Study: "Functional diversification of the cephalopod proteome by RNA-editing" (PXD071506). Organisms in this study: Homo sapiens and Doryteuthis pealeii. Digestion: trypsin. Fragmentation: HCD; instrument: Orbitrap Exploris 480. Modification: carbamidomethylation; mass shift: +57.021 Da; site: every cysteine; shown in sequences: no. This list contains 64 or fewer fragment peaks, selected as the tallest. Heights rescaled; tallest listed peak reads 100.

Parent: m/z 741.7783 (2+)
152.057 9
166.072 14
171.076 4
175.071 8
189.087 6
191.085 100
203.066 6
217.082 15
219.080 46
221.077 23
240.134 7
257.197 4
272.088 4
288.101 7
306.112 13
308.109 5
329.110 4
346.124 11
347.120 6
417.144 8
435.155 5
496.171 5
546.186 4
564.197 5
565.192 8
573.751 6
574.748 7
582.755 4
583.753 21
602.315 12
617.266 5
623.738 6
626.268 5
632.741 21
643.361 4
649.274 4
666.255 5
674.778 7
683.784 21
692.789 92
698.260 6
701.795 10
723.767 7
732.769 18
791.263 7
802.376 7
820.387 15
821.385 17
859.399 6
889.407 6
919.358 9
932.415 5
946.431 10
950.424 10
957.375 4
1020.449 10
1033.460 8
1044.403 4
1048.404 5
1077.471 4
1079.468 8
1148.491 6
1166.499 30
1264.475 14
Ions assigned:
221.08 y2 +SD
308.11 y3 +S
496.17 y5 +MG
791.26 y7 +KS[Phospho]
919.36 y8 +K
1048.40 y9 +E
1264.48 y11 +SE
632.74 y11++
698.26 y12++ +M
219.08 b2 +SM
306.11 b3 +S
435.16 b4 +E
564.20 b5 +E
820.39 b7 +KK
203.07 y2-H2O
347.12 y4-H2O
565.19 y6-H3PO4
821.39 y8-H3PO4
950.42 y9-H3PO4
1079.47 y10-H3PO4
1166.50 y11-H3PO4
583.75 y11-H3PO4++
623.74 y11-H2O++
649.27 y12-H3PO4++
288.10 b3-H2O
417.14 b4-H2O
546.19 b5-H2O
802.38 b7-H2O
889.41 b8-H3PO4
1020.45 b9-H3PO4
1077.47 b10-H3PO4
582.76 b11-H3PO4++
626.27 b12-H3PO4++
666.26 b12-H2O++
191.09 a2
692.79 parent-H3PO4++
732.77 parent-H2O++
175.07 internal SS
189.09 internal SE-CO
217.08 internal SE
257.20 internal KK
346.12 internal SEE
Peptide: SMSEEKKS[Phospho]MGSSD (confidence 98%)
Modified residues: phosphorylation on S8 | Molecular formula: C53H92N15O28PS2 | Theoretical neutral mass: 1481.5415 Da | Precursor error: +0.4 ppm | Cleavages seen: 10 of 12 | Observed mass: 1481.542 Da | Order not shown by the fragments: M9-G10, S12-D13